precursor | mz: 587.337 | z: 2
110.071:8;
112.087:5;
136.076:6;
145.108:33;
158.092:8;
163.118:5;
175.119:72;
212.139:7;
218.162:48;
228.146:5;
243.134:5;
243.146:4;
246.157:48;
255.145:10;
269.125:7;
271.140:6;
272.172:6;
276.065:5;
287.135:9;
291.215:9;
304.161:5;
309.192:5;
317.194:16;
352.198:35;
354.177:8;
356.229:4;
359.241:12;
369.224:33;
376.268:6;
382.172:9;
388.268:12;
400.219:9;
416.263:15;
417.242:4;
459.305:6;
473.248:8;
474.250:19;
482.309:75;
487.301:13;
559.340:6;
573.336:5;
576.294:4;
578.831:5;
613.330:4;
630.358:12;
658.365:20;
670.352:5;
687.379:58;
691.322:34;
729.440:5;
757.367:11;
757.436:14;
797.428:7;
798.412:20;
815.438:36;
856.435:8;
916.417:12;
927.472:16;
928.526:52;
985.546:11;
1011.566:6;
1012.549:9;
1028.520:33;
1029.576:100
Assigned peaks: 175.119 (y1) | 304.161 (y2) | 417.242 (y3) | 573.336 (y5) | 630.358 (y6) | 687.379 (y7) | 815.438 (y8) | 928.526 (y9) | 246.157 (b1) | 359.241 (b2) | 487.301 (b3) | 658.365 (b6) | 757.436 (b7) | 158.092 (y1-NH3) | 287.135 (y2-NH3) | 400.219 (y3-NH3) | 613.330 (y6-NH3) | 670.352 (y7-NH3) | 797.428 (y8-H2O) | 798.412 (y8-NH3) | 218.162 (a1) | 459.305 (a3) | 729.440 (a7) | 578.831 (parent-NH3²⁺) | 243.134 (internal LE) | 271.140 (internal GGGV) | 112.087 (immonium R-NH3) | 145.108 (whole tag)
Candidates:
  [iTRAQ4plex]-TLQGGGVLER (confidence 0.99)
Elemental formula: C47[13C]3H88N15[15N]O16 | Monoisotopic mass: 1172.6635 Da | Explained intensity: 48% | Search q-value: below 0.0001 | Source protein: Golgi associated RAB2 interactor family member 5B (Garin5b, L7N480) | Taxon: Mus musculus | Stretches of unproven order: none

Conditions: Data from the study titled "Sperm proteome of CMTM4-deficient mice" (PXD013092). Organism(s): Mus musculus. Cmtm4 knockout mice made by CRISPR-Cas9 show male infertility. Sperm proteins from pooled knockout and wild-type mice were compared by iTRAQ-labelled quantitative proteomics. Experimental condition: material: sperm; itraq mix: Cmtm4 knockout and wild type. Proteolysis was carried out with trypsin. Acquisition instrument: Q Exactive.